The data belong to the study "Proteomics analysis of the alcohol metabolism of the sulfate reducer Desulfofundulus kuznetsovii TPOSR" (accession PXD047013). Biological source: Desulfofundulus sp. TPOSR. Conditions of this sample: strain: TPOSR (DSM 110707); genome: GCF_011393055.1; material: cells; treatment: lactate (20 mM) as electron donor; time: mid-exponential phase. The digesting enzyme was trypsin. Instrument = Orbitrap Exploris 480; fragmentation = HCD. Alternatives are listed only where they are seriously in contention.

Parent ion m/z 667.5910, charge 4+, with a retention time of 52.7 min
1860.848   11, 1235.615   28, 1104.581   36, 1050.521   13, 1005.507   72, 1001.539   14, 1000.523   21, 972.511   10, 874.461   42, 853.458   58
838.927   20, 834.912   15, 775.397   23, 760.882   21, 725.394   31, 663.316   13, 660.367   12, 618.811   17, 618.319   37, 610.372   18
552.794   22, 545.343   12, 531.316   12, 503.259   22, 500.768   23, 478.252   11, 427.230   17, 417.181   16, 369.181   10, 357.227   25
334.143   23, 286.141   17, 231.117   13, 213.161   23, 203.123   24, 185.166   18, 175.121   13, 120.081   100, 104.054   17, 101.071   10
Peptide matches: {"SLRPGVDQFFDAVMVMVDDEKIR": "99%"}
Modifications: none
Molecular formula: C117H187N31O36S2
Calculated monoisotopic mass: 2666.3196 Da
Mass error: +5.7 ppm
Explained intensity: 81%
Bonds covered: 14 of 22
From protein: Glycine--tRNA ligase beta subunit (glyS, A0A1M6A5V4)
Residues: 646-668
Peptide ends: one end was not made by the enzyme
Fragment ions:
| m/z | ion |
|---|---|
| 101.071 | immonium Q |
| 104.054 | immonium M |
| 120.081 | immonium F |
| 175.121 | y1 |
| 203.123 | internal VM-CO |
| 231.117 | internal VM |
| 286.141 | internal DAV |
| 334.143 | internal FDA |
| 357.227 | b3 |
| 369.181 | internal PGVD |
| 417.181 | internal DAVM |
| 427.230 | b8++ |
| 500.768 | b9++ |
| 503.259 | y8++ |
| 545.343 | y4 |
| 552.794 | y9++ |
| 610.372 | b6 |
| 618.319 | y10++ |
| 660.367 | y5 |
| 725.394 | b7 |
| 760.882 | y13++ |
| 775.397 | y6 |
| 853.458 | b8 |
| 874.461 | y7 |
| 1000.523 | b9 |
| 1005.507 | y8 |
| 1104.581 | y9 |
| 1235.615 | y10 |